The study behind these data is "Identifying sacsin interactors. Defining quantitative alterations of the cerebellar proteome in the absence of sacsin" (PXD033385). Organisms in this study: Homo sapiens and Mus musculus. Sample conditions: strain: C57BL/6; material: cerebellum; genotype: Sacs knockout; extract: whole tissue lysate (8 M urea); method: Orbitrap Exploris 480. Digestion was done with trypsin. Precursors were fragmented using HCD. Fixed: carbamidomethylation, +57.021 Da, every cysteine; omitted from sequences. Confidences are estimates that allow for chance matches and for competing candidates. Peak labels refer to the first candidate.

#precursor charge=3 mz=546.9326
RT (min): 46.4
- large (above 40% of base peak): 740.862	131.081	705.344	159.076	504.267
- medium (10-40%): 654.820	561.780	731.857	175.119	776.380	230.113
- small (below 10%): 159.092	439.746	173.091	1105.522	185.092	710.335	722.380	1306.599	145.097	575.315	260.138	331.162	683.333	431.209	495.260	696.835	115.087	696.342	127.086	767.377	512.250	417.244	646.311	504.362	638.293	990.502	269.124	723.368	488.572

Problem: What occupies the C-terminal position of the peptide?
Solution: Arginine, R.

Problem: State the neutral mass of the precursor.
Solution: 1637.776 Da, found by subtracting 1.00728 from the m/z and multiplying the difference by 3.

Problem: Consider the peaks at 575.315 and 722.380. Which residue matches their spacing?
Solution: Observed difference: 147.065. Matching residue: phenylalanine (F). Residue mass: 147.068.

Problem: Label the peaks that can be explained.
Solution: 175.119 y1 +R, 417.244 y3 +LE, 575.315 y5 +SA, 722.380 y6 +F, 439.746 y7 2+ +R, 504.267 y8 2+ +E, 561.780 y9 2+ +D, 654.820 y10 2+ +W, 705.344 y11 2+ +T, 740.862 y12 2+ +A, 776.380 y13 2+ +A, 159.076 b2 +SA, 230.113 b3 +A, 331.162 b4 +T, 990.502 y8-NH3, 495.260 y8-H2O 2+, 1105.522 y9-NH3, 646.311 y10-NH3 2+, 696.342 y11-H2O 2+, 696.835 y11-NH3 2+, 731.857 y12-H2O 2+, 767.377 y13-H2O 2+, 131.081 a2, 145.097 int AT-CO, 173.091 int AT, 159.092 imm(W)

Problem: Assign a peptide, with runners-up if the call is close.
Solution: SAATWDERFSALER, almost certain, 99%

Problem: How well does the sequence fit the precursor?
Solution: That is an error of -2.3 ppm, since the calculated m/z is 546.9339.

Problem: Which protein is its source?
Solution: Spectrin beta chain, non-erythrocytic 1 (SPTBN1, Q01082, Homo sapiens), residues 2065 to 2078; it is shared, with other genes numbering 1.

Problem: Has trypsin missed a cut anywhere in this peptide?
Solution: Cleavage was missed after R8, for a total of 1.

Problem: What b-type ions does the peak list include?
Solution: b2, b3 and b4.